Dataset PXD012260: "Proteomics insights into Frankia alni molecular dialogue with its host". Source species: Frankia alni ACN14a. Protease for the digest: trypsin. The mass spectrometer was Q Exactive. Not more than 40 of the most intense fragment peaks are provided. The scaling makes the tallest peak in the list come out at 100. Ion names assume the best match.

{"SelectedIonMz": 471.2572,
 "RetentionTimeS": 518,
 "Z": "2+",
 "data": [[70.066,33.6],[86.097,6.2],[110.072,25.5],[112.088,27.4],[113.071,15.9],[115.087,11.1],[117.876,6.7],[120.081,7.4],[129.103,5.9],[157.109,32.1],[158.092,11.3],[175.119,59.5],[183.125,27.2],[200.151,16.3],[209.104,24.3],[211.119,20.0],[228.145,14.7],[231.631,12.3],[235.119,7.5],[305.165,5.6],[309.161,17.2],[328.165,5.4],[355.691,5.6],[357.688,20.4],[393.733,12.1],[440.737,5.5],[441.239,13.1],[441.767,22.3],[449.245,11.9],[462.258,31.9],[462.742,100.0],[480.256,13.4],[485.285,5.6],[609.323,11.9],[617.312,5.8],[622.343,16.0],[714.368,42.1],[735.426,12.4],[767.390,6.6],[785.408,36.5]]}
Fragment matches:
70.066,imm(P)
110.072,imm(H)
112.088,imm(R-NH3)
120.081,imm(F)
157.109,y1-H2O
158.092,y1-NH3
175.119,y1
200.151,a2
211.119,b2-NH3
228.145,b2
231.631,b4^2+
235.119,internal PH
305.165,b5^2+
309.161,y5^2+
355.691,b6^2+
357.688,y6^2+
462.258,b4
462.742,precursor-NH3^2+
480.256,y4
609.323,b5
617.312,y5
714.368,y6
767.390,b7
785.408,y7
First choice: RAPHFTGR 99%
Modifications: none; Molecular formula: C41H64N16O10; Precursor mass error: +0.8 ppm; Protein's organism: Frankia alni; Measured neutral mass: 940.500 Da; Stretches of unproven order: none